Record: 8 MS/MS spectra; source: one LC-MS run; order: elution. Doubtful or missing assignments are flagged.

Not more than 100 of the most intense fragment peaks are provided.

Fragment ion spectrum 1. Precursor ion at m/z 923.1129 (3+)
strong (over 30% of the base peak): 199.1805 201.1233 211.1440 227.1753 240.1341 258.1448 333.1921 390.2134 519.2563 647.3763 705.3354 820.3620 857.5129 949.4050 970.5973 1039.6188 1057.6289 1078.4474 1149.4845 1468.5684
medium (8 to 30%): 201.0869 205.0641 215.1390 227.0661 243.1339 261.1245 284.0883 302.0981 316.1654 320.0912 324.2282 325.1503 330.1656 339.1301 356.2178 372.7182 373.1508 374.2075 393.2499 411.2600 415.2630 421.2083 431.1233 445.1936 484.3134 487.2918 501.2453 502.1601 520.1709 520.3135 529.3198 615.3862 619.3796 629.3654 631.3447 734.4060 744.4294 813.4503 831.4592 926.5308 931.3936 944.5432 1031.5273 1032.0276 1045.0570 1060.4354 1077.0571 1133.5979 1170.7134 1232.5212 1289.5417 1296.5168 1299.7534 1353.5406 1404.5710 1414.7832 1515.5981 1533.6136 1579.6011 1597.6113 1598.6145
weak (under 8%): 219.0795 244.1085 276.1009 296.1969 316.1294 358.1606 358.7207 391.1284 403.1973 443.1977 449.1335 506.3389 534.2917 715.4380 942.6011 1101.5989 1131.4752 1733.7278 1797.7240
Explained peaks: none
Proposed peptide: not identified

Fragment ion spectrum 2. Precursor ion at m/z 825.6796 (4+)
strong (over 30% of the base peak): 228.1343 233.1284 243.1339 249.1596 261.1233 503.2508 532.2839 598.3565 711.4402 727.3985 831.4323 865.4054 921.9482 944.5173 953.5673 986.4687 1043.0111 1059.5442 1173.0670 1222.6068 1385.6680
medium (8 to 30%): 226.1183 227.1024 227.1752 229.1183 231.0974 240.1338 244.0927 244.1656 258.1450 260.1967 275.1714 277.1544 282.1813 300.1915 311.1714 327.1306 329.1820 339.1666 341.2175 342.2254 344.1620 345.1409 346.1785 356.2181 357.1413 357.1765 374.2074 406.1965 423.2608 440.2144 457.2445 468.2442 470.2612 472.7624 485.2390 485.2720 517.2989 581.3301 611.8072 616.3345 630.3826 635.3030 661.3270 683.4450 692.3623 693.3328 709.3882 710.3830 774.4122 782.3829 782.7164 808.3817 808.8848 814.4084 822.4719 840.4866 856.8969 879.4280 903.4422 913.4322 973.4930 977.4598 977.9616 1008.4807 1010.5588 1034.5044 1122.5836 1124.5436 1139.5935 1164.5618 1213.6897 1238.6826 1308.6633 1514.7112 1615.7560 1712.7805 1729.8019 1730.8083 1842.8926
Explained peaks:
y4 532.2839
y5 +E 661.3270
y6 +L 774.4122
y7 +G 831.4323
y8 +L 944.5173
y8^2 472.7624
y9 +D 1059.5442
y10 +Y 1222.6068
y10^2 611.8072
y11 +Y 1385.6680
y11^2 693.3328
y12 +E 1514.7112
y13 +T 1615.7560
y13^2 808.3817
y14 +N 1729.8019
y14^2 865.4054
y15 +L 1842.8926
y15^2 921.9482
y16^2 +E 986.4687
y17^2 +I 1043.0111
y18^2 +Y 1124.5436
y19^2 +P 1173.0670
y19^3 782.3829
b2 +LI 227.1752
b5 +KEN 598.3565
b6 +L 711.4402
b8 +LE 953.5673
b10 +PY 1213.6897
y7-NH3 814.4084
y14-NH3 1712.7805
y14-NH3^2 856.8969
y15-NH3^2 913.4322
y16-H2O^2 977.4598
y16-NH3^2 977.9616
y17-NH3^2 1034.5044
y19-NH3^2 1164.5618
b5-NH3 581.3301
b9-NH3^2 517.2989
a6 683.4450
int EP 227.1024
int NL 228.1343
int DL 229.1183
int TE 231.0974
int PY-CO 233.1284
int KE-H2O 240.1338
int LE 243.1339
int EN 244.0927
int YI-CO 249.1596
int KE 258.1450
int PY 261.1233
int YI 277.1544
int LNT-H2O 311.1714
int NTE-H2O 327.1306
int LNT 329.1820
int ENL-H2O 339.1666
int NLL 341.2175
int NTE 345.1409
int LLE 356.2181
int ENL 357.1765
int PYI 374.2074
int YIE 406.1965
int ENLL 470.2612
int IKEN 485.2720
int LEPY 503.2508
int PYIEL 616.3345
y19^3 13C 782.7164
y13^2 13C 808.8848
y14 13C 1730.8083
Proposed peptide: LIKENLLEPYIELNTEYYDLGLENRDK via the M+2 peak
Match probability: 95%
Calculated monoisotopic mass: 3296.6816 Da

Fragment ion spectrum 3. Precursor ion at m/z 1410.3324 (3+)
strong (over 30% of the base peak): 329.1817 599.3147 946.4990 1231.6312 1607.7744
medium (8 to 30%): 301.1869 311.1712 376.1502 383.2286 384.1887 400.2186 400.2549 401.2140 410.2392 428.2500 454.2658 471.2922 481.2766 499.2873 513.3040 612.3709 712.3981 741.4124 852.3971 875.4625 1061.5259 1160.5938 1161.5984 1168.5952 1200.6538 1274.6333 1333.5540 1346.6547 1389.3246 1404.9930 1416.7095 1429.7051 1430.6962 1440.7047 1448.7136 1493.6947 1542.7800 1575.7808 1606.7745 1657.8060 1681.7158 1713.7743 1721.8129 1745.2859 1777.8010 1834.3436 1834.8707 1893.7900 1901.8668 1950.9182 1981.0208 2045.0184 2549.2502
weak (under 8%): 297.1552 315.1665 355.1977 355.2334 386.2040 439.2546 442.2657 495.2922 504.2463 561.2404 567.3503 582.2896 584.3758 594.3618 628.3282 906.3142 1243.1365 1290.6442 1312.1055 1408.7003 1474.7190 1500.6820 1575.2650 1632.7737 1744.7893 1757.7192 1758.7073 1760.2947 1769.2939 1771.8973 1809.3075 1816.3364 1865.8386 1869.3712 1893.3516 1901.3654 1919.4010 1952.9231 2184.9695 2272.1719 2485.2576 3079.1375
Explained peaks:
y3 +PER 401.2140
y5 +PT 599.3147
y6 +I 712.3981
y7 +Y 875.4625
y13 1493.6947
y14 +L 1606.7745
y15 +D 1721.8129
y16 +L 1834.8707
y18 +PI 2045.0184
y20^2 +YK 1168.5952
y34^2 1950.9182
b4 329.1817
b18 1893.7900
b20 +YK 2184.9695
b24^2 1312.1055
y3-NH3 384.1887
y5-NH3 582.2896
y15-H2O^2 852.3971
b4-H2O 311.1712
a4 301.1869
int SALQ 400.2186
int PILD 439.2546
y14 13C 1607.7744
Proposed peptide: GSALQALEC(+57.02)DSNDPNH(+15.99)PAYKPILDLMDAVDSYIPTPER
Match probability: 15%
Lower-ranked matches: GSALQALEC(+57.02)DSNDP(+15.99)NHPAYKPILDLMDAVDSYIPTPER, probability 10%; GSALQALEC(+57.02)DSNDPNHP(+15.99)AYKPILDLMDAVDSYIPTPER, probability 10%; anything else, probability 65%
The site of the modification is ambiguous.

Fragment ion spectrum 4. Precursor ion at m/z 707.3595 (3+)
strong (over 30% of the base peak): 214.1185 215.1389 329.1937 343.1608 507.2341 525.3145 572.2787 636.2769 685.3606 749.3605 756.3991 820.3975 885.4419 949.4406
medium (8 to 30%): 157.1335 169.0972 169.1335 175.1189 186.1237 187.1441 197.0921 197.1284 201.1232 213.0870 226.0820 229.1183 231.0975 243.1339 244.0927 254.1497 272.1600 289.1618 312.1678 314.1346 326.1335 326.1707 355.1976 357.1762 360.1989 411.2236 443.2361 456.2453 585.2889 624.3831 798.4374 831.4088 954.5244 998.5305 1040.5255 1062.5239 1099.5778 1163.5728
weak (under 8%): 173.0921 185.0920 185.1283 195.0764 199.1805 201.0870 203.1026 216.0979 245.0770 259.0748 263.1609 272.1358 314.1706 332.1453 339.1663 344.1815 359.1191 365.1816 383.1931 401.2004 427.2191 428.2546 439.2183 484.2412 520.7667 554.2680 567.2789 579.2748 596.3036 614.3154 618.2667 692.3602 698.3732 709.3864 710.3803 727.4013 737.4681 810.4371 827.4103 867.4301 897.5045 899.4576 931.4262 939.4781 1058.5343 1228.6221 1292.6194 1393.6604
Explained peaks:
y1 +R 175.1189
y2 +N 289.1618
y3 +A 360.1989
y4 +M(+15.99) 507.2341
y5 +E 636.2769
y6 +I 749.3605
y7 +A 820.3975
y8 +E 949.4406
y9 +L 1062.5239
y10 +T 1163.5728
y11 +E 1292.6194
y12 +T 1393.6604
b2 +VN 214.1185
b3 +Q(+0.98) 343.1608
b4 +I 456.2453
b6 +GT 614.3154
b7 +L 727.4013
b10 +TET 1058.5343
y2-NH3 272.1358
y4-CH4SO 443.2361
y5-CH4SO 572.2787
y5-H2O 618.2667
y6-CH4SO 685.3606
y7-CH4SO 756.3991
y8-CH4SO 885.4419
y8-H2O 931.4262
y9-CH4SO 998.5305
y10-CH4SO 1099.5778
y11-CH4SO 1228.6221
b2-NH3 197.0921
b3-NH3 326.1335
b4-NH3 439.2183
b6-H2O 596.3036
b7-H2O 709.3864
b8-H2O 810.4371
b9-H2O 939.4781
b10-H2O 1040.5255
a2 186.1237
int AI-CO 157.1335
int EA-CO 173.0921
int AI 185.1283
int TL-CO 187.1441
int TL-H2O 197.1284
int EA 201.0870
int TE-CO 203.1026
int TE-H2O 213.0870
int TL 215.1389
int NQ(+0.98)-CO 216.0979
int TE 231.0975
int Q(+0.98)I 243.1339
int NQ(+0.98) 244.0927
int IGT-H2O 254.1497
int IGT 272.1600
int TET-H2O 314.1346
int LEA 314.1706
int LTE-H2O 326.1707
int TET 332.1453
int LTE 344.1815
int NQ(+0.98)I 357.1762
int Q(+0.98)IGT 401.2004
Proposed peptide: VNQ(+0.98)IGTLTETLEAIEM(+15.99)ANR
Match probability: 98%
Calculated monoisotopic mass: 2119.0467 Da

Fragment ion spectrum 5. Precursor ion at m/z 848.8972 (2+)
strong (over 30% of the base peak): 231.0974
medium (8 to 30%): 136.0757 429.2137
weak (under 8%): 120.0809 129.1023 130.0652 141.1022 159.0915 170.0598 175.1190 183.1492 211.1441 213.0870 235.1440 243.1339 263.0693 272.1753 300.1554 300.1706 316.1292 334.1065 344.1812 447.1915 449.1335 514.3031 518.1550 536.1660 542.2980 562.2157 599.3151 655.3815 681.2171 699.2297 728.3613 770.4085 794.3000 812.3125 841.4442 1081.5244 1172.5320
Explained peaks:
y2 +PD 231.0974
y3 +I 344.1812
b2 +IW 300.1706
b3 +E 429.2137
b4 +L 542.2980
b5 +I 655.3815
b6 +D 770.4085
b7 +A 841.4442
y2-H2O 213.0870
b10-H2O 1172.5320
a2 272.1753
a4 514.3031
int IP-CO 183.1492
int IP 211.1441
int EL 243.1339
int M(+15.99)D 263.0693
int IDA 300.1554
int WE 316.1292
int DAM(+15.99) 334.1065
int IDAM(+15.99) 447.1915
int DAM(+15.99)D 449.1335
imm Y 136.0757
imm W 159.0915
Proposed peptide: IWELIDAM(+15.99)DSYIPD
Match probability: 99%
Calculated monoisotopic mass: 1695.7702 Da

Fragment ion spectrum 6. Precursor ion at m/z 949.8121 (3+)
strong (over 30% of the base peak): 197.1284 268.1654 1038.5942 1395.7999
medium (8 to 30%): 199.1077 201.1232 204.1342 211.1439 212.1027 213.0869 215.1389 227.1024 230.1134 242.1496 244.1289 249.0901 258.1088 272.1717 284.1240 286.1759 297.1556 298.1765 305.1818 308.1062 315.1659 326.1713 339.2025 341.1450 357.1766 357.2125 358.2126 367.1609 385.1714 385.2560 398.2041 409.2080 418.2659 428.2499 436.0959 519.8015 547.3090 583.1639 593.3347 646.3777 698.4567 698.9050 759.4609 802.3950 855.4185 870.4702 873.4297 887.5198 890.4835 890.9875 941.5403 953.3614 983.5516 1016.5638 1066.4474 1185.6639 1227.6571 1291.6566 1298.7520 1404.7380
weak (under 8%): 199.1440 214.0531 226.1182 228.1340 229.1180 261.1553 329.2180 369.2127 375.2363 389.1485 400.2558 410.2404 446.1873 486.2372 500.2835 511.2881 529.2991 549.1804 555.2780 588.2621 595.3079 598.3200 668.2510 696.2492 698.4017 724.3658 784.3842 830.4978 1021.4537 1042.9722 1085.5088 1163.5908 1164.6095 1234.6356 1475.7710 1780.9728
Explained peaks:
y3 +TVR 375.2363
y6 +PII 698.4567
y8 +NE 941.5403
y9 +P 1038.5942
y9^2 519.8015
y10 +F 1185.6639
y10^2 593.3347
y11 +I 1298.7520
y12 +P 1395.7999
y12^2 698.4017
y16^2 890.4835
b2 +FC(+57.02) 308.1062
b4 +C(+57.02)D 583.1639
b5 +I 696.2492
b7 +WA 953.3614
b8 +I 1066.4474
y3-NH3 358.2126
y9-NH3^2 511.2881
a5 668.2510
int PEG 284.1240
int PNE 341.1450
int GTPI 369.2127
int PEGT 385.1714
int C(+57.02)DI 389.1485
int C(+57.02)C(+57.02)D 436.0959
int DIWA 486.2372
int C(+57.02)C(+57.02)DI 549.1804
int PEGTPI 595.3079
y12^2 13C 698.9050
y16^2 13C 890.9875
Proposed peptide: FC(+57.02)C(+57.02)DIWAIPEGTPIFPNEPIITVR via the M+2 peak
Match probability: 99%
Calculated monoisotopic mass: 2844.3979 Da

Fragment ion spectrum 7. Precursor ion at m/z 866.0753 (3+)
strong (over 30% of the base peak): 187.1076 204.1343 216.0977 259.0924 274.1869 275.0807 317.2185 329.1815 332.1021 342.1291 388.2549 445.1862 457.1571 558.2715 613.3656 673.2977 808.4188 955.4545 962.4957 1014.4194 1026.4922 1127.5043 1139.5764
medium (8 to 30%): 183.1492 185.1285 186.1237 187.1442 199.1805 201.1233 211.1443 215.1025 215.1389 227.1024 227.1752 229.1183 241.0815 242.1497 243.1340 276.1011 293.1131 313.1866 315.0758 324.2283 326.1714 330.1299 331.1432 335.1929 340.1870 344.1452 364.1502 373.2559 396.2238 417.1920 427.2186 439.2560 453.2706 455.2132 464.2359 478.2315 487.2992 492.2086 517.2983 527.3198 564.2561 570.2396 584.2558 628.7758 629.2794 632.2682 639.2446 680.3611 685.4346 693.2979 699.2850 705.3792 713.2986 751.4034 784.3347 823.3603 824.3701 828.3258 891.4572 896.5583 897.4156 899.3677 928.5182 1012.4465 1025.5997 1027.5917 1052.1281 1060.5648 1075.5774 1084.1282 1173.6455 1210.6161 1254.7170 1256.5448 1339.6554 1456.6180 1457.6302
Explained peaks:
y2 +GK 204.1343
y3 +L 317.2185
y4 +A 388.2549
y5 +E 517.2983
y6 +Y 680.3611
y7 +A 751.4034
y8 +G 808.4188
y9 +M(+15.99) 955.4545
y9^2 478.2315
y10 +A 1026.4922
y11 +I 1139.5764
y12 +A 1210.6161
y13 +E 1339.6554
b2 +NC(+57.02) 275.0807
b3 +G 332.1021
b4 +I 445.1862
b5 +I 558.2715
b6 +D 673.2977
b9 +PED 1014.4194
b10 +I 1127.5043
b11 +E 1256.5448
b13 +EA 1456.6180
y2-H2O 186.1237
y2-NH3 187.1076
y9-CH4SO 891.4572
y10-CH4SO 962.4957
y11-CH4SO 1075.5774
b3-NH3 315.0758
a4 417.1920
int AI 185.1285
int II-CO 199.1805
int ID-CO 201.1233
int IE-CO 215.1389
int PE 227.1024
int II 227.1752
int ID 229.1183
int EE-H2O 241.0815
int ALG 242.1497
int IE 243.1340
int EE 259.0924
int AM(+15.99)G 276.1011
int YE 293.1131
int IDP 326.1714
int EEA 330.1299
int C(+57.02)GI 331.1432
int DPE 342.1291
int AYE 364.1502
int IIDP 439.2560
int IDPE 455.2132
int DPED 457.1571
int PEDIE 584.2558
int PEDIEE 713.2986
b13 13C 1457.6302
Proposed peptide: NC(+57.02)GIIDPEDIEEAIAM(+15.99)GAYEALGK via the M+1 peak
Match probability: 99%
Calculated monoisotopic mass: 2594.1880 Da

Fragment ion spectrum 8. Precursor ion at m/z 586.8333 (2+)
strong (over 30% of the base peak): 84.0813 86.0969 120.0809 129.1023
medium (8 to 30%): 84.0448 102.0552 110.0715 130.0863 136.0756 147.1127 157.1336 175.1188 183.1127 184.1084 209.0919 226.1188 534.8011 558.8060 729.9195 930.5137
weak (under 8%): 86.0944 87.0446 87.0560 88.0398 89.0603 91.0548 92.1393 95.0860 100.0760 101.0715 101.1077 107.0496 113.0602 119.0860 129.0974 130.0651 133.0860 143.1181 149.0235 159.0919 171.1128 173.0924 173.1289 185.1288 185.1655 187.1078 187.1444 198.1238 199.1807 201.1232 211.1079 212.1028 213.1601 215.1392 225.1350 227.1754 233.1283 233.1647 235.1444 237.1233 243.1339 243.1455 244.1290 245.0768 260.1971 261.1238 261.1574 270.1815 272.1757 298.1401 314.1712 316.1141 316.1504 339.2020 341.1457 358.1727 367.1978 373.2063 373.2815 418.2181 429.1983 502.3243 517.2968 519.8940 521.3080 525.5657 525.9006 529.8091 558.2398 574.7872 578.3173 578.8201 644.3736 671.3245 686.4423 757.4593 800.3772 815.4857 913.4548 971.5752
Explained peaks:
y1 +K 147.1127
y2 +L 260.1971
y3 +L 373.2815
y4 +E 502.3243
y7 +E(+14.02)AV 815.4857
y8 +D 930.5137
y9^2 +K 529.8091
b2 +NK 243.1455
b3 +D 358.1727
b7 800.3772
b8 +L 913.4548
y1-H2O 129.1023
y1-NH3 130.0863
b2-H2O 225.1350
b2-NH3 226.1188
b3-NH3 341.1457
a1 87.0560
parent-NH3^2 578.3173
int E(+14.02)AV 314.1712
int DE(+14.02)AV 429.1983
imm E-H2O 84.0448
imm K-NH3 84.0813
imm L/I 86.0969
imm D 88.0398
imm K 101.1077
imm E 102.0552
parent-NH3^2 13C 578.8201
Proposed peptide: NKDE(+14.02)AVELLK
Match probability: 55%
Lower-ranked matches: NKDEAVE(+14.02)LLK, probability 10%; anything else, probability 35%
The site of the modification is ambiguous.

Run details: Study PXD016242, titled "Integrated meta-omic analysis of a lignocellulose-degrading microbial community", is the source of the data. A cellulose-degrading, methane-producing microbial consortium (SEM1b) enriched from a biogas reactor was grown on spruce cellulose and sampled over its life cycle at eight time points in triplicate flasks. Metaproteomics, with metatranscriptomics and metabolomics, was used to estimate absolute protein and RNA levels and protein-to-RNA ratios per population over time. The sample: organism: SEM1b microbial consortium (Ruminiclostridium thermocellum, Coprothermobacter proteolyticus, Methanothermobacter thermautotrophicus and others); material: cells from culture; medium: spruce cellulose medium; time: 23 h. Peptides were generated by digestion with trypsin. Run on Q Exactive, fragmented with HCD.